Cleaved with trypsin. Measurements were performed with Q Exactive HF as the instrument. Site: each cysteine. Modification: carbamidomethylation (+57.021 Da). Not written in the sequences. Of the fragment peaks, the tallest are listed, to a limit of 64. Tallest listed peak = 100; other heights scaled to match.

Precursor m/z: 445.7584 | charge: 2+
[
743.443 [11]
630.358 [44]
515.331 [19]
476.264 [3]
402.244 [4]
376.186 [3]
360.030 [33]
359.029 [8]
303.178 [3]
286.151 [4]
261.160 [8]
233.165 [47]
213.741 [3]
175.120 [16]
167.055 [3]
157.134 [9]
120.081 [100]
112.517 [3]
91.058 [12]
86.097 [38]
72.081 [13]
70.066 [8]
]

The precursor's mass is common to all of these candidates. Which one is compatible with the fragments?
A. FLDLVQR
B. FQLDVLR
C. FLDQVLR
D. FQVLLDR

Choice A, FLDLVQR. Matched ions (b and y): 8 for A, 2 for B, 6 for C and 2 for D.

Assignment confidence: 99%
Assigned peaks: 72.081 [V immonium]; 86.097 [L/I immonium]; 120.081 [F immonium]; 175.120 [y1]; 233.165 [a2]; 261.160 [b2]; 286.151 [y2-17]; 303.178 [y2]; 376.186 [b3]; 402.244 [y3]; 515.331 [y4]; 630.358 [y5]; 743.443 [y6]